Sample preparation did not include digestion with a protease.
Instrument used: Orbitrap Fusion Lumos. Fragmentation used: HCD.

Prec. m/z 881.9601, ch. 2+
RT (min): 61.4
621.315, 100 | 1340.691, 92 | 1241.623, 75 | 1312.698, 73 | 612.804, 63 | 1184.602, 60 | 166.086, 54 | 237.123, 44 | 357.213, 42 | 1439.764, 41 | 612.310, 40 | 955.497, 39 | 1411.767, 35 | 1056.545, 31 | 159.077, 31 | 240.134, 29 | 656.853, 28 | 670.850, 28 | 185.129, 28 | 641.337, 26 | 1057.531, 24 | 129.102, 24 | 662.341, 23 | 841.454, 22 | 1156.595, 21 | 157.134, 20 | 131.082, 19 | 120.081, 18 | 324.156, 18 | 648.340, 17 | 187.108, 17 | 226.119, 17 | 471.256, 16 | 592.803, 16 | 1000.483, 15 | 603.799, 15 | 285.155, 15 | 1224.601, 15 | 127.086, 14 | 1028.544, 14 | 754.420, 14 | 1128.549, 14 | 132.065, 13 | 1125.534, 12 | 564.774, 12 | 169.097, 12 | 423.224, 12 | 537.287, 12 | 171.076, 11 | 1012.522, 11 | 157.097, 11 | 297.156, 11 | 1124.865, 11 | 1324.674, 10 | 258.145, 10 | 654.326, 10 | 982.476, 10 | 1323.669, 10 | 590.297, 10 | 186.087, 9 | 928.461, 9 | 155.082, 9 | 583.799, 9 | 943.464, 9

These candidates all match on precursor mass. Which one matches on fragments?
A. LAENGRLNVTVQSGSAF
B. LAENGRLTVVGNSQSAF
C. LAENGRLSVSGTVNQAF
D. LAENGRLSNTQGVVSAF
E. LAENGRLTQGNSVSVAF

Choice D (LAENGRLSNTQGVVSAF). The b and y ions that match come to 7 for A, 7 for B, 6 for C, 17 for D and 10 for E.

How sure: 0.99
What each peak is:
y1	166.086
y2	237.123
y3	324.156
y4	423.224
b2	185.129
b6	641.337
b7	754.420
b8	841.454
b9	955.497
b10	1056.545
b11	1184.602
b11++	592.803
b12	1241.623
b12++	621.315
b13	1340.691
b13++	670.850
b14	1439.764
b11-H2O++	583.799
b12-NH3	1224.601
b12-H2O++	612.310
b12-NH3++	612.804
b13-NH3	1323.669
b13-NH3++	662.341
a2	157.134
a10	1028.544
a13	1312.698
a14	1411.767
int(GV-CO)	129.102
int(SA-CO)	131.082
int(GV)	157.097
int(SA)	159.077
int(VS-H2O)	169.097
int(QG)	186.087
int(VS)	187.108
int(VSA-H2O)	240.134
int(VSA)	258.145
int(QGV)	285.155
int(VVSA)	357.213
immonium F	120.081
b13-NH3 iso1	1324.674